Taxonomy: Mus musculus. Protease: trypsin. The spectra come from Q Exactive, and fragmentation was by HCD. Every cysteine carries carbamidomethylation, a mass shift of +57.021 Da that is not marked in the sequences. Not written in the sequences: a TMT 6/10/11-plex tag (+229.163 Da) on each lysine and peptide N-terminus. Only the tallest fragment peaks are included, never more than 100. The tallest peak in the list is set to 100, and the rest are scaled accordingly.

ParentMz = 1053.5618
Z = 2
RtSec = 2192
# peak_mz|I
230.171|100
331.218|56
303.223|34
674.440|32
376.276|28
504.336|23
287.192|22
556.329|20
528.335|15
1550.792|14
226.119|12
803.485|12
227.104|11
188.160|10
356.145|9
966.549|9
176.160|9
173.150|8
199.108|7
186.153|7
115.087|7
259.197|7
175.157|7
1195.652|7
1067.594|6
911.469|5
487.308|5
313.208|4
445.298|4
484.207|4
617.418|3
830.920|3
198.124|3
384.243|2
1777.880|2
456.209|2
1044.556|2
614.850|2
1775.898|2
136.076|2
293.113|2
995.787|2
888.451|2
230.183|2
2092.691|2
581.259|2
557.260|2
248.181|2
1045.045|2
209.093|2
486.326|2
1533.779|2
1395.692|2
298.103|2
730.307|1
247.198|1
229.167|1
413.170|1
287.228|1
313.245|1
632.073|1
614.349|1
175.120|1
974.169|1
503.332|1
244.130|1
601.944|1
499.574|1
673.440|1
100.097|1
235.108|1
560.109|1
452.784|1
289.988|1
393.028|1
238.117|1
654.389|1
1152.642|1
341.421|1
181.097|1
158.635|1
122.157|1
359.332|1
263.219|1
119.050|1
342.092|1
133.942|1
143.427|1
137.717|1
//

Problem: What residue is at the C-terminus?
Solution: That is lysine (K).

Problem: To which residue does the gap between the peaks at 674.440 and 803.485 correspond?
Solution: Observed difference: 129.045. Matching residue: glutamate (E). Residue mass: 129.043.

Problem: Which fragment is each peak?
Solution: Y immonium at 136.076 | internal-PQ-CO at 198.124 | internal-PE-CO at 199.108 | internal-PE-H2O at 209.093 | internal-PQ at 226.119 | internal-PE at 227.104 | intact tag at 230.171 | internal-YE at 293.113 | a1 at 303.223 | b1 at 331.218 | internal-PEE at 356.145 | y1 at 376.276 | internal-PEEG at 413.170 | internal-QPEE at 484.207 | y2-H2O at 486.326 | y2-NH3 at 487.308 | y2 at 504.336 | a3 at 528.335 | b3 at 556.329 | internal-PQPEE at 581.259 | y3 at 617.418 | y4 at 674.440 | y5 at 803.485 | y13-H2O^2 at 830.920 | y14^2 at 888.451 | b6 at 911.469 | y6 at 966.549 | parent-H2O^2 at 1044.556 | parent-NH3^2 at 1045.045 | y7 at 1067.594 | y9 at 1195.652 | y12 at 1550.792 | y14 at 1775.898

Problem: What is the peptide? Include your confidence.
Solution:
1. TPQPEEGATYEGIQK: high, 99%

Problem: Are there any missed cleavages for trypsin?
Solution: No, none.